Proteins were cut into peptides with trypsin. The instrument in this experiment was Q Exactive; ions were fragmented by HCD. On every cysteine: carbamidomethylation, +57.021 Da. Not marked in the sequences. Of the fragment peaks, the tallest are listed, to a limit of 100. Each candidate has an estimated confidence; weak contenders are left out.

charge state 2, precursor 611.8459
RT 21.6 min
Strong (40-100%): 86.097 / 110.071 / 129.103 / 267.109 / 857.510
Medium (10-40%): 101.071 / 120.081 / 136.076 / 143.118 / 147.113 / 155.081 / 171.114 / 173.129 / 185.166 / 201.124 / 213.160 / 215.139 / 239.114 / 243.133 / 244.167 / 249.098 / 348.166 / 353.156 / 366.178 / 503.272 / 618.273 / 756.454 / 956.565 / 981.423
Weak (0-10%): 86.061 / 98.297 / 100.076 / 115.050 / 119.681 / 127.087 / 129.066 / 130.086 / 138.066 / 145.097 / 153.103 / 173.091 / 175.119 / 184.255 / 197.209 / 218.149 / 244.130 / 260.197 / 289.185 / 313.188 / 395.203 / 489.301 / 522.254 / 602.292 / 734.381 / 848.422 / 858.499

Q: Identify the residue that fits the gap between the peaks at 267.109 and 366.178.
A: Spacing 99.069 -> valine (V), residue mass 99.068.

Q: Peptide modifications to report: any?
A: None to report.

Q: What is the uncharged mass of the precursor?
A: (m/z − 1.00728) × 2 = 1221.677 Da.

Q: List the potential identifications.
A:
1) HEVPSLATQLK, probability 99%

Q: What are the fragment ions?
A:
  86.097 imm. L/I
  101.071 imm. Q
  110.071 imm. H
  129.103 y1-H2O
  130.086 y1-NH3
  145.097 int. AT-CO
  147.113 y1
  155.081 int. AT-H2O
  173.091 int. AT
  173.129 int. SL-CO
  201.124 int. SL
  239.114 a2
  249.098 b2-H2O
  260.197 y2
  267.109 b2
  348.166 b3-H2O
  366.178 b3
  489.301 y4
  734.381 b7
  857.510 y8
  956.565 y9

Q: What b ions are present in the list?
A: b2, b3 and b7.